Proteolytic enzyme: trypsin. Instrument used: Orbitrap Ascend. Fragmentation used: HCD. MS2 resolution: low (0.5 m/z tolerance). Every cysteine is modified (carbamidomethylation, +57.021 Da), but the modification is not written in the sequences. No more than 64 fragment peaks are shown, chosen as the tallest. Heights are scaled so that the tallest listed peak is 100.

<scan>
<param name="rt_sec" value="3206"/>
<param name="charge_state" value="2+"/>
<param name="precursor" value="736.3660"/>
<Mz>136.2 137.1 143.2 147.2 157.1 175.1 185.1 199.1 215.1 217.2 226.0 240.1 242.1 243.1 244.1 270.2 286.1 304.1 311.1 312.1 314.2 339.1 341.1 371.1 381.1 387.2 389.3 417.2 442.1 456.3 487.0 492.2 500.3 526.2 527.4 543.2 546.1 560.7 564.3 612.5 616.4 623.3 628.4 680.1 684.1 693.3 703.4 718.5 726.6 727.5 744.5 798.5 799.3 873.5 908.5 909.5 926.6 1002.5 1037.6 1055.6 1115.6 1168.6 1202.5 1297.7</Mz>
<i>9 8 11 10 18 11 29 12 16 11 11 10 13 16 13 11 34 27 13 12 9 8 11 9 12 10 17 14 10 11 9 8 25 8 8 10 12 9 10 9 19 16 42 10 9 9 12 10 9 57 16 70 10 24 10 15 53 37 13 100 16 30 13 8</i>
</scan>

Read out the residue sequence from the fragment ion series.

Taking the precursor at m/z 736.3660 with its charge of 2+, we get a neutral mass of 1470.717 Da.

y ions read from the C-terminal end; the starting point is water plus a proton (19.018):
y 185.1: +166.1 = a stretch of undetermined residues
y 500.3: +315.2 = possibly E + W
y 628.4: +128.1 = K/Q
y 798.5: +170.1 = possibly A + V, or G + L/I
y 926.6: +128.1 = K/Q
y 1055.6: +129.0 = E
y 1168.6: +113.0 = L/I
y 1297.7: +129.1 = E
From the last y ion to the whole peptide (MH+): 174.0 = a mass that would fit S + S

b ions in order from the N-terminus, measured from a proton (1.007):
b2 175.1: +174.1 = a mass that would fit S + S
b3 304.1: +129.0 = E
b4 417.2: +113.1 = L/I

Result: [gap 174.1]ELE(K/Q)[gap 170.1](K/Q)[gap 315.2][gap 166.1], incomplete where a mass is shown. Read L as L or I.

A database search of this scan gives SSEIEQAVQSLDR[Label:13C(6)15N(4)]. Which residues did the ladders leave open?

The gap of 174.1 is SS, calculated 174.064.
The gap of 170.1 is AV, calculated 170.106.
The gap of 315.2 is SLD, calculated 315.143.
The gap of 166.1 is R[Label:13C(6)15N(4)], calculated 166.109.
The peptide's calculated mass is 1470.719 Da.

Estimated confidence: very high
Labelled peaks: 185.1 (y1), 500.3 (y4), 628.4 (y5), 798.5 (y7), 926.6 (y8), 1055.6 (y9), 1168.6 (y10), 1297.7 (y11), 175.1 (b2), 304.1 (b3), 417.2 (b4), 909.5 (y8-17), 1037.6 (y9-18), 157.1 (b2-18), 286.1 (b3-18), 147.2 (a2), 389.3 (a4), 799.3 (y7 iso1)